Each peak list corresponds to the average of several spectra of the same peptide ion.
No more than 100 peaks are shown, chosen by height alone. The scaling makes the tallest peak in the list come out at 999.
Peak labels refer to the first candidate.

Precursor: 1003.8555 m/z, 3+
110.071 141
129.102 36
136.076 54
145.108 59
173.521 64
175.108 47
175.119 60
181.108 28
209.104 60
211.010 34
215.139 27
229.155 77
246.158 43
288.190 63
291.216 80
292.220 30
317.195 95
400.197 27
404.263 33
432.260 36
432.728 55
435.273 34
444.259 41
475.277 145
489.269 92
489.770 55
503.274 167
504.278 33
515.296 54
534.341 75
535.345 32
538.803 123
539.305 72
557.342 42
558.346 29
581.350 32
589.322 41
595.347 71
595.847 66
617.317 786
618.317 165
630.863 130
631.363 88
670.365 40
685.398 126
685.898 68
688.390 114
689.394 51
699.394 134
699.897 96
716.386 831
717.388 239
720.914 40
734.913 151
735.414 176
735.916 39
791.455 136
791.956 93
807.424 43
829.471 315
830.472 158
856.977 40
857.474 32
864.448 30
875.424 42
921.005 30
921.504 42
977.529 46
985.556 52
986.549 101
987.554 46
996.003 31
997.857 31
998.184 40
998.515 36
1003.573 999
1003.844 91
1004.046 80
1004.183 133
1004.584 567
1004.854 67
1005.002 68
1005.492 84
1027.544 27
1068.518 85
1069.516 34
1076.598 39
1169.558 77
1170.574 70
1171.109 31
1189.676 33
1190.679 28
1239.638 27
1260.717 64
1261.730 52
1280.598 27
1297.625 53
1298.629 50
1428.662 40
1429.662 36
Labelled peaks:
110.07	H immonium
145.11	whole tag
175.12	y1
404.26	a3
432.26	b3
432.73	b7^2
435.27	y3
489.27	b8^2
489.77	b8^2 iso1
515.30	b4-H2O
534.34	y4
535.35	y4 iso1
538.80	b9^2
539.31	b9^2 iso1
595.35	b10^2
595.85	b10^2 iso1
630.86	b11^2
631.36	b11^2 iso1
670.37	b5
699.39	b12^2
699.90	b12^2 iso1
734.91	b13^2
735.41	b13^2 iso1
735.92	b13^2 iso2
791.46	b14^2
791.96	b14^2 iso1
807.42	b6
856.98	b15^2
857.47	b15^2 iso1
864.45	b7
875.42	y15^2
921.01	b16^2
921.50	b16^2 iso1
977.53	b8
997.86	prec-H2O^3
998.18	prec-H2O^3 iso1
998.52	prec-H2O^3 iso2
1003.84	prec^3
1004.18	prec^3 iso1
1068.52	y9
1069.52	y9 iso1
1076.60	b9
1169.56	y10
1170.57	y10 iso1
1189.68	b10
1190.68	b10 iso1
1260.72	b11
1261.73	b11 iso1
1280.60	y11-NH3
1297.63	y11
1298.63	y11 iso1
1428.66	y12
1429.66	y12 iso1
Putative peptide: (+144.10)-SSITHHGIVIAHALMQTGTTC(+57.02)DVFLR - very high
Intensity explained: 35%; Cleavages seen: 17 of 25; Stretches of unproven order: S1-I3, T4-H5, G18-D22, F24-L25

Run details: Sample organism: Plasmodium falciparum. Method used for fragmentation: HCD.